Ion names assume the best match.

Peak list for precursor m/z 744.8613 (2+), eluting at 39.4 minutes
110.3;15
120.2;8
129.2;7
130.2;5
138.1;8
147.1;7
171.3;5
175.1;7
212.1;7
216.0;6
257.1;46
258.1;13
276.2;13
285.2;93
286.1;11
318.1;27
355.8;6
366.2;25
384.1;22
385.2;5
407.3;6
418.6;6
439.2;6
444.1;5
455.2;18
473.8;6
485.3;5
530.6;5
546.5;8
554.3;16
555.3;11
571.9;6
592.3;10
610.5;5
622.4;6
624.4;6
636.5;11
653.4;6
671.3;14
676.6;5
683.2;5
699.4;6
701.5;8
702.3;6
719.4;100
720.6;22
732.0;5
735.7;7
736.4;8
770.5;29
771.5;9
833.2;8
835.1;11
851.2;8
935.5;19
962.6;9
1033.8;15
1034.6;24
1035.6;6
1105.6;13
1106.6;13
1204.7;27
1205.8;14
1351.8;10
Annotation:
mz,ion
147.1,y1 +K
276.2,y2 +E
407.3,y3 +M
622.4,y6 +GSA
719.4,y7 +P
935.5,y9 +TD
1034.6,y10 +V
1105.6,y11 +A
1204.7,y12 +V
1351.8,y13 +F
676.6,y13++
285.2,b2 +HF
384.1,b3 +V
455.2,b4 +A
554.3,b5 +V
770.5,b7 +TD
129.2,y1-H2O
366.2,b3-H2O
257.1,a2
120.2,Imm-F
385.2,b3 M+1
720.6,y7 M+1
771.5,b7 M+1
1035.6,y10 M+1
1205.8,y12 M+1
Potential peptides: {"HFVAVTDPGSAMEK": 0.99}
Molecular formula: C65H101N17O21S
Theoretical neutral mass: 1487.7079 Da
Share of listed intensity explained: 62%
Backbone bonds with an ion: 10 of 13
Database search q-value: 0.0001
Organism: Methylorubrum extorquens
Neutral mass: 1487.708 Da
Stretches of unproven order: T6-D7, G9-A11

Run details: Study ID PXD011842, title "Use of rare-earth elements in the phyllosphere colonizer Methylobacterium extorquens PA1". Sample origin: Methylorubrum extorquens PA1. Protein cleavage by trypsin. MS instrument: Orbitrap Fusion | fragmentation: HCD. Fragment tolerance: 0.5 m/z.